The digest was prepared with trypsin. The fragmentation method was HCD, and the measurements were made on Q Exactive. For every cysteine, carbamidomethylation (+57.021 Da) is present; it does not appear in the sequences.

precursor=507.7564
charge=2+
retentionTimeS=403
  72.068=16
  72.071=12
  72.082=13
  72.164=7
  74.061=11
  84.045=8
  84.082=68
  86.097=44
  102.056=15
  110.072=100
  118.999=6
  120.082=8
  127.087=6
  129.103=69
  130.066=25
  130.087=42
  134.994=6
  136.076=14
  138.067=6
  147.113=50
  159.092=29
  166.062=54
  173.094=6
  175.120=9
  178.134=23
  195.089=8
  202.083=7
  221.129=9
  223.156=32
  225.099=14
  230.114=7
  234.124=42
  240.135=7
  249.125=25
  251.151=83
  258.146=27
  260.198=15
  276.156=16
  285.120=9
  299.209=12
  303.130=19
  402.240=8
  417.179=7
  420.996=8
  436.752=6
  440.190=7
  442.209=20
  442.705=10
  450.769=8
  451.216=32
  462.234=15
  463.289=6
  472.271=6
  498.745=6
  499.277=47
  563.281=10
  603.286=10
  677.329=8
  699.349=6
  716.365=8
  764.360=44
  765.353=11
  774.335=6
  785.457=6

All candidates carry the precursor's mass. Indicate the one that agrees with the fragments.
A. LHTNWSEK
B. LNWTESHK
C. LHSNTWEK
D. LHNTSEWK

The peptide is LHSNTWEK (C).

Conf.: almost certain
Annotated peaks: 74.061 is immonium T; 84.045 is immonium E-H2O; 84.082 is immonium K-NH3; 86.097 is immonium L/I; 102.056 is immonium E; 110.072 is immonium H; 129.103 is y1-H2O; 130.087 is y1-NH3; 147.113 is y1; 159.092 is immonium W; 202.083 is internal-SN; 223.156 is a2; 225.099 is internal-HS; 251.151 is b2; 258.146 is y2-H2O; 276.156 is y2; 285.120 is internal-SNT-H2O; 303.130 is internal-SNT; 417.179 is internal-TWE; 440.190 is internal-HSNT; 442.209 is y7-H2O(2+); 442.705 is y7-NH3(2+); 451.216 is y7(2+); 462.234 is y3; 498.745 is precursor-H2O(2+); 563.281 is y4; 677.329 is y5; 764.360 is y6